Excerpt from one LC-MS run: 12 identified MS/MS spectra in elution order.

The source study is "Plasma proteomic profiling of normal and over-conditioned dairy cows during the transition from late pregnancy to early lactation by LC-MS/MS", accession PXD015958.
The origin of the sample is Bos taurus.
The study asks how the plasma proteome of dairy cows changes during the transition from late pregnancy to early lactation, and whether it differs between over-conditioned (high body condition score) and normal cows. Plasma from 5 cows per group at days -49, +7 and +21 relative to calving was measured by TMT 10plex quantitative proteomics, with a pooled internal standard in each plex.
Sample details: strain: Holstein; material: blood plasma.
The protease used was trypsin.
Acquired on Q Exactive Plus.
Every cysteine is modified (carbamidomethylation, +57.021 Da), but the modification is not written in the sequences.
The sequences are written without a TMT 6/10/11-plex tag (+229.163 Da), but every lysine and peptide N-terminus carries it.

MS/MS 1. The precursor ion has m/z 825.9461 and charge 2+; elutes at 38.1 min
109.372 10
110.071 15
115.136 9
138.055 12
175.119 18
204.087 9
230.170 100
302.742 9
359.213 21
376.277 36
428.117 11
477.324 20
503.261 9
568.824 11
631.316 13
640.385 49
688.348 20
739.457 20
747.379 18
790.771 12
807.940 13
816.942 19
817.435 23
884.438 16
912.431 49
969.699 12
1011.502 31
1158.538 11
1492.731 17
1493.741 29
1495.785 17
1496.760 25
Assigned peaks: 110.071 H immonium, 230.170 intact tag, 359.213 b1, 376.277 y1, 477.324 y2, 503.261 b3, 631.316 b4, 640.385 y3, 688.348 b5, 739.457 y4, 816.942 prec-H2O²⁺, 817.435 prec-NH3²⁺, 884.438 a7, 912.431 b7, 1011.502 b8
Candidate: EGSQGSHVYTK
Reliability: 99%
Not ruled out: -
Taxon: Bos taurus | Observed mass: 1649.878 Da

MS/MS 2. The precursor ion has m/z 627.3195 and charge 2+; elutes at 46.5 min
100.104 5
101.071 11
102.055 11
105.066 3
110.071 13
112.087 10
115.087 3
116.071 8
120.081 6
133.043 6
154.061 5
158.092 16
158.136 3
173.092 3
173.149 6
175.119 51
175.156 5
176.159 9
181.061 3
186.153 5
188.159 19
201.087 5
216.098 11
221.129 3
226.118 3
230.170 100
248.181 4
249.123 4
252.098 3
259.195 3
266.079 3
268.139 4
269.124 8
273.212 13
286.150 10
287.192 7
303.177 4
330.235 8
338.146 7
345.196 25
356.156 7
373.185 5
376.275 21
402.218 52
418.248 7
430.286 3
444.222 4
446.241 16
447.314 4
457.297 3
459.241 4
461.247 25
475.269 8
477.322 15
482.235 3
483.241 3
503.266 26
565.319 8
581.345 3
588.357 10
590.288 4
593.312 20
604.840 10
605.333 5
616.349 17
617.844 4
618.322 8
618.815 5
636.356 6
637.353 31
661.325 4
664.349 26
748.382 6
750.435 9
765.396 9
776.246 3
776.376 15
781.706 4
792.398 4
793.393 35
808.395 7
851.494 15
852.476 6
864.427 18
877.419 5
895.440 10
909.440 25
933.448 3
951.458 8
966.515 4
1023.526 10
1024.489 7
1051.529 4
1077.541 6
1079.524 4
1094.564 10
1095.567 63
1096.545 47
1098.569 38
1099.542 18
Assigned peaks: 101.071 Q immonium, 102.055 E immonium, 112.087 R-NH3 immonium, 120.081 F immonium, 158.092 y1-NH3, 175.119 y1, 230.170 intact tag, 286.150 y2-NH3, 303.177 y2, 345.196 b1, 373.185 y3-NH3, 418.248 a2, 444.222 y4-NH3, 446.241 b2, 461.247 y4, 565.319 a3, 590.288 y5, 593.312 b3, 636.356 a4, 661.325 y6, 664.349 b4, 765.396 a5, 793.393 b5, 808.395 y7, 864.427 b6, 909.440 y8, 933.448 b7-H2O, 951.458 b7, 1051.529 a8, 1079.524 b8
Candidate: DTFAEASQR
Reliability: 99%
Not ruled out: -
Observed mass: 1252.624 Da
Further peaks fit a co-eluting peptide: GDTICTK, charge 2, m/z 626.85; its peaks: 376.275 y1, 402.218 b2, 477.322 y2, 503.266 b3, 616.349 b4, 637.353 y3, 750.435 y4, 776.376 b5, 966.515 y6

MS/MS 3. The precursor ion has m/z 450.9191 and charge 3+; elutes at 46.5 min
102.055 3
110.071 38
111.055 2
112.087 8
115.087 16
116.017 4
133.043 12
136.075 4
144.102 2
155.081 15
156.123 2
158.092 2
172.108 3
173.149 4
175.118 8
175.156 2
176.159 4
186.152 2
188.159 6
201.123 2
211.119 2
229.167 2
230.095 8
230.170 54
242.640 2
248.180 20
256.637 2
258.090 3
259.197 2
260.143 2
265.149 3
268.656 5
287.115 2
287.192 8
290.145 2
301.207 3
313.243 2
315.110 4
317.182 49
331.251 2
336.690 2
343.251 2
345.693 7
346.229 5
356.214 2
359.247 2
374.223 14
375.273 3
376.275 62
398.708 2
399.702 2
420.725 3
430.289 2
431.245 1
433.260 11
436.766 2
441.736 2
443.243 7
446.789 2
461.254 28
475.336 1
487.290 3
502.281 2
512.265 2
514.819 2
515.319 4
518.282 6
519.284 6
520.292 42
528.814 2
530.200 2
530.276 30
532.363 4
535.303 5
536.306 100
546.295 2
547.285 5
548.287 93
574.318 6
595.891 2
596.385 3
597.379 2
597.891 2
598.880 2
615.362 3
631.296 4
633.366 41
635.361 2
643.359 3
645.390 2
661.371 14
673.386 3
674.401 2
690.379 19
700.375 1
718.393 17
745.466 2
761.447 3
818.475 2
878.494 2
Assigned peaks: 133.043 C(cam) immonium, 155.081 internal-GP, 201.123 internal-SL, 230.095 internal-PC-CO, 230.170 intact tag, 258.090 internal-PC, 259.197 a1, 260.143 y2-NH3²⁺, 268.656 y2²⁺, 287.192 b1, 315.110 internal-GPC, 317.182 y3²⁺, 345.693 y4²⁺, 346.229 a2, 356.214 b2-H2O, 359.247 y1-NH3, 374.223 b2, 376.275 y1, 433.260 a3, 443.243 b3-H2O, 461.254 b3, 519.284 y2-NH3, 520.292 a4, 530.276 b4-H2O, 536.306 y2, 548.287 b4, 643.359 b5-H2O, 661.371 b5, 690.379 y4, 700.375 b6-H2O, 718.393 b6
Candidate: GSSSLGPCK
Reliability: 99%
Not ruled out: -
Taxon: Bos taurus | Observed mass: 1349.735 Da

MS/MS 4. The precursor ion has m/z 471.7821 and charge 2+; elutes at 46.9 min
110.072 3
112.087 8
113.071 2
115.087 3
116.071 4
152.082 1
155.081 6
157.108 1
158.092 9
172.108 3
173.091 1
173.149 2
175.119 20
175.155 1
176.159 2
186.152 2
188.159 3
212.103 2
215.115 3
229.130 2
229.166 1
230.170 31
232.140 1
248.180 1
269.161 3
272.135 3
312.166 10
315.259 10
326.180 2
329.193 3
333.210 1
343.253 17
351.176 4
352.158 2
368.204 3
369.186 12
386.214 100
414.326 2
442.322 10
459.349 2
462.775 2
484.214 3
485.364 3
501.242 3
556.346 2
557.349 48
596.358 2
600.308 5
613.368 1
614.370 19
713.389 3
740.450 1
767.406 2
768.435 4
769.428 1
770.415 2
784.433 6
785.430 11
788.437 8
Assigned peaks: 112.087 R-NH3 immonium, 155.081 internal-GP, 157.108 y1-H2O, 158.092 y1-NH3, 175.119 y1, 212.103 internal-GPG, 215.115 y2-NH3, 230.170 intact tag, 232.140 y2, 312.166 y3-NH3, 315.259 a1, 329.193 y3, 343.253 b1, 368.204 y4-H2O, 369.186 y4-NH3, 386.214 y4, 414.326 a2, 442.322 b2, 462.775 prec-H2O²⁺, 484.214 y5-NH3, 501.242 y5, 557.349 b3, 596.358 b4-H2O, 600.308 y6, 614.370 b4
Candidate: LVDGPGR
Reliability: 99%
Not ruled out: -
Taxon: Bos taurus | Observed mass: 941.550 Da

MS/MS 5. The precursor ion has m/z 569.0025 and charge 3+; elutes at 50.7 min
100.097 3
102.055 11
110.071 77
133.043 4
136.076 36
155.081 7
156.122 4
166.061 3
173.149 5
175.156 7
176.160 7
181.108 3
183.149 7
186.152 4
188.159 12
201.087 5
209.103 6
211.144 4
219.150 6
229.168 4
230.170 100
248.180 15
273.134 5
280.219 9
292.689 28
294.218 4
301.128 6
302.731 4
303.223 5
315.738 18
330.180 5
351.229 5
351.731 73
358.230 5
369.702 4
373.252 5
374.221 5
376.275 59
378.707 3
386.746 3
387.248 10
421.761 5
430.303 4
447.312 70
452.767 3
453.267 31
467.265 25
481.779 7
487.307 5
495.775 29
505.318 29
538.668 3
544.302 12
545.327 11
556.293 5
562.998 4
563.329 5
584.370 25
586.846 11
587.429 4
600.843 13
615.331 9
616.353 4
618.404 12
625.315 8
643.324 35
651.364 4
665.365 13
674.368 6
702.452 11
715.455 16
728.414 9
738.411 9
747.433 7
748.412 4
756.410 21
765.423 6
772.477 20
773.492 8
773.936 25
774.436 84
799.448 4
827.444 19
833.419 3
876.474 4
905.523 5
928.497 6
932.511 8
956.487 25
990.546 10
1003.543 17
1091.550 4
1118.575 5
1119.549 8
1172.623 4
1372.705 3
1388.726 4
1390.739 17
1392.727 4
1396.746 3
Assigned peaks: 102.055 E immonium, 133.043 C(cam) immonium, 230.170 intact tag, 294.218 b1²⁺, 351.731 b2²⁺, 358.230 y4²⁺, 376.275 y1, 386.746 y5²⁺, 387.248 b3²⁺, 467.265 b4²⁺, 487.307 y2-H2O, 495.775 b5²⁺, 505.318 y2, 544.302 b6²⁺, 562.998 prec-H2O³⁺, 563.329 prec-NH3³⁺, 587.429 b1, 600.843 b7²⁺, 618.404 y3, 665.365 b8²⁺, 702.452 b2, 715.455 y4, 772.477 y5, 773.492 b3, 932.511 y6, 990.546 b5, 1003.543 y7, 1118.575 y8
Candidate: KDACGPLEK
Reliability: 99%
Not ruled out: -
Observed mass: 1703.986 Da

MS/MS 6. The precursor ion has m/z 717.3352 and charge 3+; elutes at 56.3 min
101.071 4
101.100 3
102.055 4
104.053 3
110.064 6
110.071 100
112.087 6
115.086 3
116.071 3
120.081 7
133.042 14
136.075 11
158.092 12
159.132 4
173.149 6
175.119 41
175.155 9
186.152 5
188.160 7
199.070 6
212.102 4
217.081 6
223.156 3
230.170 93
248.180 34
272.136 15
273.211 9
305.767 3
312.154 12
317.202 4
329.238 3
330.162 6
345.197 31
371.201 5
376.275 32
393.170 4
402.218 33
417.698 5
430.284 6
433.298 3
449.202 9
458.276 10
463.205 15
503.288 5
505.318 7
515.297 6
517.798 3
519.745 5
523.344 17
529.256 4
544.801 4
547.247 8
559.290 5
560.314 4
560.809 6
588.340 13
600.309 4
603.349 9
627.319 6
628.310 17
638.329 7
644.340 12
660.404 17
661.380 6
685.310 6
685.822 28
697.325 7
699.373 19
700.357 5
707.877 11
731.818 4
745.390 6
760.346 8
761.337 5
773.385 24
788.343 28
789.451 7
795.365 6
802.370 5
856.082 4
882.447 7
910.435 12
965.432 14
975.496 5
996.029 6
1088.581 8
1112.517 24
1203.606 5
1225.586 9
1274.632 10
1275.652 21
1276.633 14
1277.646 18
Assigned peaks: 101.071 Q immonium, 102.055 E immonium, 110.071 H immonium, 112.087 R-NH3 immonium, 120.081 F immonium, 133.042 C(cam) immonium, 136.075 Y immonium, 158.092 y1-NH3, 175.119 y1, 230.170 intact tag, 402.218 b2, 463.205 b6²⁺, 519.745 b7²⁺, 559.290 y5, 628.310 b4, 760.346 a5, 788.343 b5, 802.370 y7, 965.432 y8, 1112.517 y9, 1225.586 y10
Candidate: GDPECHLFYNEQQGAR
Reliability: 99%
Not ruled out: -
Taxon: Bos taurus | Observed mass: 2148.984 Da
Further peaks fit a co-eluting peptide: DLGEEHFK, charge 2, m/z 716.89; its peaks: 376.275 y1, 458.276 b2, 515.297 b3, 523.344 y2, 644.340 b4, 660.404 y3, 773.385 b5

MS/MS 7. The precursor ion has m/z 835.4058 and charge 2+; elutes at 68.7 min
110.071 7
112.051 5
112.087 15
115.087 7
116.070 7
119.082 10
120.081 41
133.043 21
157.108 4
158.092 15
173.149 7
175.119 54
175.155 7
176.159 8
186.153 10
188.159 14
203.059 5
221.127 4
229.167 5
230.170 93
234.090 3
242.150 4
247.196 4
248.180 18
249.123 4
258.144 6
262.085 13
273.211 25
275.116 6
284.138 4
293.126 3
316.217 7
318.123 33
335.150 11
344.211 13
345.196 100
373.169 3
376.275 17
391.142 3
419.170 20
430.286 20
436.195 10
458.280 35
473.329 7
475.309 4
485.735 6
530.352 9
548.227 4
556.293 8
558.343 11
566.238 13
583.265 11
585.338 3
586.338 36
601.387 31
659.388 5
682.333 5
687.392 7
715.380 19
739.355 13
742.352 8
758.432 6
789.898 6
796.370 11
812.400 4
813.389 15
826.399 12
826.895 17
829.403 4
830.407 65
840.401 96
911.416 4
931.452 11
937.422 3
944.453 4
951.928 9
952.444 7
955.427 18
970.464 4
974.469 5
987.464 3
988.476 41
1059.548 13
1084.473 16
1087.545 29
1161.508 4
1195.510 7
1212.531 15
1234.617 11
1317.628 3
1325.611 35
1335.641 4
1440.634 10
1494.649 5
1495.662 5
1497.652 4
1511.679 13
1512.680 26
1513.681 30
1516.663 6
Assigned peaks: 112.087 R-NH3 immonium, 120.081 F immonium, 133.043 C(cam) immonium, 157.108 y1-H2O, 158.092 y1-NH3, 175.119 y1, 221.127 internal-FT-CO, 230.170 intact tag, 234.090 internal-TC-CO, 242.150 internal-LQ, 249.123 internal-FT, 258.144 internal-TGV, 262.085 internal-TC, 318.123 y2-NH3, 335.150 y2, 345.196 b1, 373.169 internal-DTGV, 419.170 y3-NH3, 430.286 a2, 436.195 y3, 458.280 b2, 558.343 a3, 566.238 y4-NH3, 583.265 y4, 586.338 b3, 682.333 y5, 715.380 b4, 739.355 y6, 812.400 b5-H2O, 826.399 prec-H2O²⁺, 826.895 prec-NH3²⁺, 830.407 b5, 840.401 y7, 931.452 b6, 937.422 y8-H2O, 955.427 y8, 970.464 b7-H2O, 988.476 b7, 1059.548 a8, 1084.473 y9, 1087.545 b8, 1195.510 y10-NH3, 1212.531 y10, 1234.617 b9, 1325.611 y11
Candidate: DLQEDTGVFTCR
Reliability: 99%
Not ruled out: -
Taxon: Bos taurus | Observed mass: 1668.797 Da

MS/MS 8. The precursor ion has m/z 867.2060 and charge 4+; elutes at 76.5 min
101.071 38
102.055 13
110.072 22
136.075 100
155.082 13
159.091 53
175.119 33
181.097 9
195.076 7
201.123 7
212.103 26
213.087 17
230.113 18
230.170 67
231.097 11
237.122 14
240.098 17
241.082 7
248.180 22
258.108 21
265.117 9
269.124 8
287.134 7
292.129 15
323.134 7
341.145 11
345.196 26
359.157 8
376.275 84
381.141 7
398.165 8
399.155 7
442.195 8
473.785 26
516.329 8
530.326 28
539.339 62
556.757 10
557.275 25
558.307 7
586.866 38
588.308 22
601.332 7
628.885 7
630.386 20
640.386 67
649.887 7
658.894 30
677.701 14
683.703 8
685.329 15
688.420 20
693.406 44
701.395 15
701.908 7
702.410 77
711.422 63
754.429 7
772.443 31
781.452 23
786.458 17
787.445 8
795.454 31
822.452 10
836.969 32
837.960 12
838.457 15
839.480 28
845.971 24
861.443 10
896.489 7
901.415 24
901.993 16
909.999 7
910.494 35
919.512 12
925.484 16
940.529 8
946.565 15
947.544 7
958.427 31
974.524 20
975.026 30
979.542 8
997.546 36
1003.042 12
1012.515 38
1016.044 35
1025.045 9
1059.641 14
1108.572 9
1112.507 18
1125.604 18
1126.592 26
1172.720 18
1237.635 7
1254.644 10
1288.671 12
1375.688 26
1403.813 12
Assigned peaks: 101.071 Q immonium, 102.055 E immonium, 136.075 Y immonium, 159.091 W immonium, 201.123 internal-LS, 212.103 internal-QT-H2O, 213.087 internal-ET-H2O, 230.113 internal-QT, 230.170 intact tag, 231.097 internal-ET, 237.122 internal-TY-CO, 240.098 internal-EQ-H2O, 258.108 internal-EQ, 265.117 internal-TY, 269.124 internal-GTQ-H2O, 287.134 internal-GTQ, 292.129 internal-YQ, 341.145 internal-TEQ-H2O, 359.157 internal-TEQ, 376.275 y1, 473.785 b4²⁺, 530.326 b5²⁺, 539.339 y2, 586.866 b6²⁺, 630.386 b7²⁺, 640.386 y3, 649.887 b8-H2O²⁺, 658.894 b8²⁺, 693.406 y4-H2O, 702.410 b9²⁺, 711.422 y4, 795.454 b10²⁺, 822.452 y5-NH3, 836.969 b11-H2O²⁺, 839.480 y5, 845.971 b11²⁺, 910.494 b12²⁺, 940.529 y6, 946.565 b4, 974.524 b13²⁺, 975.026 b13²⁺ isotope, 979.542 y7-H2O, 997.546 y7, 1016.044 b14-H2O²⁺, 1025.045 b14²⁺, 1059.641 b5, 1108.572 y8-H2O, 1126.592 y8, 1172.720 b6, 1237.635 y9-NH3, 1254.644 y9, 1403.813 b9
Candidate: KETEILSGSWTEQTYQEGTQATYK
Reliability: 99%
Not ruled out: -
Taxon: Bos taurus | Observed mass: 3464.795 Da

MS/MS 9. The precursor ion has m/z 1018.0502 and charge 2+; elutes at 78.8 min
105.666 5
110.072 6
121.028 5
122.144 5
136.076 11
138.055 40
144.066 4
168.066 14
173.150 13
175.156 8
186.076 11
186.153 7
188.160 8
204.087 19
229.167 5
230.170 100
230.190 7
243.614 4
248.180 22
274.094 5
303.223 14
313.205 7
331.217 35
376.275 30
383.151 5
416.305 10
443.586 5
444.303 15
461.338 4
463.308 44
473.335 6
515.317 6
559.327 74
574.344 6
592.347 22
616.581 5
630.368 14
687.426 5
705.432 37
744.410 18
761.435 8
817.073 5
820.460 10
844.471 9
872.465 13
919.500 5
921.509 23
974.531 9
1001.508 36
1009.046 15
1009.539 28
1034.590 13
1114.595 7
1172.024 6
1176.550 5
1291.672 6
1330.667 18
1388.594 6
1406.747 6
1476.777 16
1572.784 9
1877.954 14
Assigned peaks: 230.170 intact tag, 303.223 a1, 331.217 b1, 376.275 y1, 416.305 a2, 444.303 b2, 463.308 y2, 559.327 b3, 574.344 y3-H2O, 592.347 y3, 630.368 b4, 687.426 y4-H2O, 705.432 y4, 744.410 b5, 820.460 y5, 844.471 a6, 872.465 b6, 921.509 y6, 1001.508 b7, 1009.046 prec-H2O²⁺, 1009.539 prec-NH3²⁺, 1034.590 y7, 1114.595 b8, 1330.667 b10, 1476.777 y11, 1572.784 b12
Candidate: TLDANQEITDLESK
Reliability: 99%
Not ruled out: -
Taxon: Bos taurus | Observed mass: 2034.086 Da

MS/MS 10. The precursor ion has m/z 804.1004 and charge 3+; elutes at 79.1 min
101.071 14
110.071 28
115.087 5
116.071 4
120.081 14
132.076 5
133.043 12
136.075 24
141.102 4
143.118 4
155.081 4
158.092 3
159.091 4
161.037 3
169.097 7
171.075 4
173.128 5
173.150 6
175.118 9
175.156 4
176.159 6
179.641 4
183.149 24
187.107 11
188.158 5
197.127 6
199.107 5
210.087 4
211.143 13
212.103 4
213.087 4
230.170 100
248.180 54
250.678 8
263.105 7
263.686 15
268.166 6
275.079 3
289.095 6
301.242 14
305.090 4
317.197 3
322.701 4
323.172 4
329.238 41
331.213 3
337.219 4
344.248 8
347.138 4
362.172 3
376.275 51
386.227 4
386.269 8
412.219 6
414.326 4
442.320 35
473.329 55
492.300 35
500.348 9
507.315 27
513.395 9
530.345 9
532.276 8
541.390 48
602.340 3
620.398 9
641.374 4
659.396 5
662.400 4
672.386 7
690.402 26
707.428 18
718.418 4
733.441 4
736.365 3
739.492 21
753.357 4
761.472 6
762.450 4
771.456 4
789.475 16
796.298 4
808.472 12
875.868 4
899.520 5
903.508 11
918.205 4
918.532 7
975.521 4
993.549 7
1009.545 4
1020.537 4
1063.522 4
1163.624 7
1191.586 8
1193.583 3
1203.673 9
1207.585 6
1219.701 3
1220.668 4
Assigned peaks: 101.071 Q immonium, 133.043 C(cam) immonium, 136.075 Y immonium, 230.170 intact tag, 301.242 a1, 329.238 b1, 362.172 internal-YPT, 376.275 y1, 412.219 internal-PTVN, 492.300 b2, 507.315 y2, 620.398 y3, 672.386 b4-H2O, 690.402 b4, 707.428 y4, 761.472 a5, 771.456 b5-H2O, 789.475 b5, 808.472 y5, 903.508 b6, 918.532 y6-H2O, 993.549 y7, 1191.586 b8, 1219.701 y9
Candidate: VYPTVNCQP(ox)LGQTSLMK
Reliability: 99%
Not ruled out: -
Observed mass: 2409.279 Da

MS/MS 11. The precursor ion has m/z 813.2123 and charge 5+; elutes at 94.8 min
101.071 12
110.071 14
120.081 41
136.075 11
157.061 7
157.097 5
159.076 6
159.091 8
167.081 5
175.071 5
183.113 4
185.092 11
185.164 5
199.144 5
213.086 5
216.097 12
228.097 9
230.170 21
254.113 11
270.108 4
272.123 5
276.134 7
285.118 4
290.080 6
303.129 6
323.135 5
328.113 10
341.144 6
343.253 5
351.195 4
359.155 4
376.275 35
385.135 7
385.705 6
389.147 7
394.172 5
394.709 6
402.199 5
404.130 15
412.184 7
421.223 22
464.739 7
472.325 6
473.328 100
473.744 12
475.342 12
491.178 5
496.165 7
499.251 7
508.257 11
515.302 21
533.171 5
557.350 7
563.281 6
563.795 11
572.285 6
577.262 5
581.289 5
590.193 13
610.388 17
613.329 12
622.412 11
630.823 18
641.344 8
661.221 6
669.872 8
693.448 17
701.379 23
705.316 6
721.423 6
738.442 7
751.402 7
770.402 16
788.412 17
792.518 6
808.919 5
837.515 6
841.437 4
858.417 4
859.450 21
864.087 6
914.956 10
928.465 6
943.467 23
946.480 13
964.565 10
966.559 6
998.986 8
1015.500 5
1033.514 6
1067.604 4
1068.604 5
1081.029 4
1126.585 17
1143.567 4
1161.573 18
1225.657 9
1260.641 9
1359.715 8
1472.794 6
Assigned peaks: 101.071 Q immonium, 110.071 H immonium, 120.081 F immonium, 136.075 Y immonium, 157.061 internal-SS-H2O, 157.097 internal-PS-CO, 159.076 internal-SA, 159.091 W immonium, 167.081 internal-PS-H2O, 175.071 internal-SS, 185.092 internal-PS, 199.144 internal-VV, 213.086 internal-PD, 216.097 internal-SQ, 230.170 intact tag, 254.113 internal-PSS-H2O, 270.108 internal-GPD, 272.123 internal-PSS, 276.134 internal-FQ, 285.118 internal-SSQ-H2O, 290.080 internal-CE, 303.129 internal-SSQ, 328.113 internal-PDD, 359.155 internal-PSSS, 376.275 y1, 385.135 internal-GPDD, 389.147 internal-VCE, 402.199 internal-SSQV, 473.328 y2, 491.178 internal-PDDY, 515.302 b3, 563.795 y7²⁺, 577.262 internal-PSSSAF, 610.388 y3, 613.329 y8²⁺, 669.872 y9²⁺, 701.379 b4, 721.423 y4-NH3, 738.442 y4, 751.402 y10²⁺, 770.402 b5-H2O, 788.412 b5, 808.919 y11²⁺, 837.515 y5, 841.437 b6-H2O, 859.450 b6, 864.087 y21³⁺, 914.956 y13²⁺, 928.465 b7-H2O, 943.467 y14²⁺, 946.480 b7, 966.559 y6, 998.986 y15-NH3²⁺, 1015.500 b8-H2O, 1033.514 b8, 1081.029 y16²⁺, 1126.585 y7, 1143.567 b9-H2O, 1161.573 b9, 1225.657 y8, 1260.641 b10, 1359.715 b11, 1472.794 b12
Candidate: DGLWSASSQVVLPSSSAFQGPDDYLVCEVQHPK
Reliability: 99%
Not ruled out: -
Observed mass: 4061.025 Da

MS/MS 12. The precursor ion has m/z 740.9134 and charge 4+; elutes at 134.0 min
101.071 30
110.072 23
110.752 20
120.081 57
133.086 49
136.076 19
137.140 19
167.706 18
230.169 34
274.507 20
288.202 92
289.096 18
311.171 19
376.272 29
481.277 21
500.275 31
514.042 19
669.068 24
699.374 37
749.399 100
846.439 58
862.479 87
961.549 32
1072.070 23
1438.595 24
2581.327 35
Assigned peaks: 101.071 Q immonium, 120.081 F immonium, 136.076 Y immonium, 230.169 intact tag, 288.202 y2, 500.275 y4, 699.374 y6, 749.399 b4, 846.439 y7, 862.479 b5, 961.549 b6
Candidate: YQLDLVATLSQLGLQELFQAPDLR
Reliability: 90%
Not ruled out: -
Taxon: Bos taurus | Observed mass: 2959.624 Da